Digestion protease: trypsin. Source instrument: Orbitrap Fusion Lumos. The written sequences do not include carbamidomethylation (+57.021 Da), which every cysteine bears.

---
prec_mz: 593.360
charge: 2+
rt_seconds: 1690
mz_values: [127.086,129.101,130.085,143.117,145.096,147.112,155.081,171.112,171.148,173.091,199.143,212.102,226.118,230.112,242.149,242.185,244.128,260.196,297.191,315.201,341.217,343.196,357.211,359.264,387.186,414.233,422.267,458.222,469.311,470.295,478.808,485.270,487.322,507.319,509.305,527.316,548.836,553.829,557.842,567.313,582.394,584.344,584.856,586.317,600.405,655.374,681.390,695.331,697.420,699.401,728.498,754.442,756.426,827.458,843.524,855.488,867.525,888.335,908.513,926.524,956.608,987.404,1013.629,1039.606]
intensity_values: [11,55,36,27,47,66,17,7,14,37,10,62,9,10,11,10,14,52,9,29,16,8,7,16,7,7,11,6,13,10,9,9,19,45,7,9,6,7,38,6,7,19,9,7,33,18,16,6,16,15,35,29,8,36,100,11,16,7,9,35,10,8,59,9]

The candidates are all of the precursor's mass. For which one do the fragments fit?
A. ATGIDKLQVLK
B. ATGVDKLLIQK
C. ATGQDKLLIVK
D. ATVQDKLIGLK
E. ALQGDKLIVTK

The answer is A.

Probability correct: 0.99
Peak assignments:
y7: 843.524
y1: 147.112
b3-H2O: 212.102
y9: 1013.629
y1-H2O: 129.101
y2: 260.196
a2: 145.096
y9++: 507.319
y10++: 557.842
b2: 173.091
b8: 827.458
y1-NH3: 130.085
b9: 926.524
y6: 728.498
y5: 600.405
a4: 315.201
int(GI-CO): 143.117
y4: 487.322
b2-H2O: 155.081
b7-H2O: 681.390
int(LQV): 341.217
y3: 359.264
b7: 699.401
int(DK): 244.128
y4-H2O: 469.311
y7++: 422.267
int(LQ): 242.149
b3: 230.112
y4-NH3: 470.295
y2-H2O: 242.185
y8: 956.608
y8++: 478.808
int(DKLQ): 485.270
b10: 1039.606
b9-H2O: 908.513
b4: 343.196
int(TGID): 387.186
b8++: 414.233
b6: 586.317
int(IDK): 357.211
int(GI): 171.112
b5: 458.222
y10-H2O++: 548.836